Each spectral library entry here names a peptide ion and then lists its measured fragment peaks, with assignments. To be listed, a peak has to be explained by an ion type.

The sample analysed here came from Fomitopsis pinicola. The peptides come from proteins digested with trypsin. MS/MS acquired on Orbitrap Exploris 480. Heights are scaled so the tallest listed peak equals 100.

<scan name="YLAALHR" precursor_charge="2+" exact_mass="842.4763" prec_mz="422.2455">
<mz_values>136.08 157.13 158.09 175.12 185.13 249.16 277.16 284.17 295.15 312.18 425.26 496.30 550.31 567.34 680.42</mz_values>
<intensity_values>100 5 5 31 5 56 9 6 5 4 12 15 4 74 14</intensity_values>
<label>"immonium Y" "int. LA-CO" "y1-NH3" "y1" "int. LA" "a2" "b2" "y5++" "y2-NH3" "y2" "y3" "y4" "y5-NH3" "y5" "y6"</label>
</scan>
Probability correct: 0.99

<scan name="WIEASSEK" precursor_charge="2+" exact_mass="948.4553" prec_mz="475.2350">
<mz_values>129.10 130.09 147.11 159.09 258.15 272.18 450.22 650.30 763.38</mz_values>
<intensity_values>72 20 51 90 18 100 28 88 91</intensity_values>
<label>"y1-H2O" "y1-NH3" "y1" "immonium W" "y2-H2O" "a2" "y4" "y6" "y7"</label>
</scan>
Probability correct: 0.98